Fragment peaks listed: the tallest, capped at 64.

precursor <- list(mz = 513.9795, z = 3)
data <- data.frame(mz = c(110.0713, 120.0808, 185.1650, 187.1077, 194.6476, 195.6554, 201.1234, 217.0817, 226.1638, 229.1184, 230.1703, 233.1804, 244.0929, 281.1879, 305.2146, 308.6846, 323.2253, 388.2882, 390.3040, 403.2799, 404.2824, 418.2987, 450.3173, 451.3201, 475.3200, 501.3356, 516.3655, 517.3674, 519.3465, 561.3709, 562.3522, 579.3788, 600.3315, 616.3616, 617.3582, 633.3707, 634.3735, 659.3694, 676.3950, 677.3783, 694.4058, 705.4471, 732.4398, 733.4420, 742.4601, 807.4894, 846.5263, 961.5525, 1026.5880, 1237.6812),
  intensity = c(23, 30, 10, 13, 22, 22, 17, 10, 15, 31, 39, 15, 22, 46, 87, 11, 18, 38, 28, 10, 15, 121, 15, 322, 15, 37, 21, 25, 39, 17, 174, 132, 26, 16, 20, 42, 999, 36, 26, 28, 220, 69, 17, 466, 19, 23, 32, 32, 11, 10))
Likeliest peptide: [TMTpro]-ITDVLDQK[TMTpro]
Probability: 0.99
PTMs: a TMTpro tag on the N-terminus and a TMTpro tag on K8
Elemental formula: C56[13C]14H120N12[15N]4O21
Calculated monoisotopic mass: 1538.9165 Da
Precursor error: +0.1 ppm
Species: Rattus norvegicus
Measured neutral mass: 1538.917 Da
Peak assignments:
451.32 y1
226.16 y1^2+
579.38 y2
694.41 y3
807.49 y4
418.30 b1
519.35 b2
634.37 b3
733.44 b4
846.53 b5
961.55 b6
561.37 y2-H2O
562.35 y2-NH3
676.40 y3-H2O
677.38 y3-NH3
501.34 b2-H2O
616.36 b3-H2O
390.30 a1
705.45 a4
201.12 internal-LD-CO
217.08 internal-TD
229.12 internal-LD
244.09 internal-DQ
305.21 intact tag

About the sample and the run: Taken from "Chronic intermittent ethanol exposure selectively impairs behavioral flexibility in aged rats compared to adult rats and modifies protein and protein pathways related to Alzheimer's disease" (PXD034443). Origin (species): Rattus norvegicus. Conditions of this sample: material: hippocampus; time: young adult (8 weeks old at start); tmt mix: ethanol gavage and water gavage rats; fraction: 4. enzyme=trypsin. Run on Q Exactive HF.